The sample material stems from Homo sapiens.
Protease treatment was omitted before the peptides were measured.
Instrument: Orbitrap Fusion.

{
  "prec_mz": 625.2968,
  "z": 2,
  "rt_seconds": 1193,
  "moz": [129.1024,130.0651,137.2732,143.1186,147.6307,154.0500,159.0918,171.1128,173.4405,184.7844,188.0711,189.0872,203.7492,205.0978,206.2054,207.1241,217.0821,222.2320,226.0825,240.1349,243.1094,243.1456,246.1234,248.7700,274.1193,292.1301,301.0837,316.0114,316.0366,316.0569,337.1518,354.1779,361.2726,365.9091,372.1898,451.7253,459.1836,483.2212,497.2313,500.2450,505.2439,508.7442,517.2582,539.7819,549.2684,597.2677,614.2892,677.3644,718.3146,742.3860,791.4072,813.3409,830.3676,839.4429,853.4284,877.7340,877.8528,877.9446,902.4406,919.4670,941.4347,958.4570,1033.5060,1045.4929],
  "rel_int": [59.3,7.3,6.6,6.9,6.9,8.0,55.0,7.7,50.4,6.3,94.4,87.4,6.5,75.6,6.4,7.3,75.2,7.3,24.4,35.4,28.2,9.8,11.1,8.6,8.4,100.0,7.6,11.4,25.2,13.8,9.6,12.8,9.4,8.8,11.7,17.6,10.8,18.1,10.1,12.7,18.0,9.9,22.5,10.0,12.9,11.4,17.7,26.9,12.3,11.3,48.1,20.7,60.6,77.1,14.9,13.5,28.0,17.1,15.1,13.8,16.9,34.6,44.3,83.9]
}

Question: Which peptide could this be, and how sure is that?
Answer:
1. SENQNKEKSW: almost certain

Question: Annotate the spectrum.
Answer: W immonium at 159.0918, a2 at 189.0872, y1 at 205.0978, b2 at 217.0821, int NQ at 243.1094, int NK at 243.1456, y2-H2O at 274.1193, y2 at 292.1301, int NKE-H2O at 354.1779, int NKE at 372.1898, y7-NH3++ at 451.7253, b4 at 459.1836, int QNKE at 500.2450, y8-NH3++ at 508.7442, y8++ at 517.2582, y4 at 549.2684, y5 at 677.3644, y6 at 791.4072, b7-NH3 at 813.3409, b7 at 830.3676, y7-NH3 at 902.4406, y7 at 919.4670, b8-NH3 at 941.4347, b8 at 958.4570, y8 at 1033.5060, b9 at 1045.4929

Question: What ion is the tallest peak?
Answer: Identity of m/z 292.1301: y2 - the last 2 residues (SW), charge 1+.

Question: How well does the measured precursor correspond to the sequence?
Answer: The error is +4.5 ppm relative to the theoretical m/z of 625.2940.

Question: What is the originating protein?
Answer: Coiled-coil domain-containing protein 77 (CCDC77, Q9BR77), residues 294 to 303.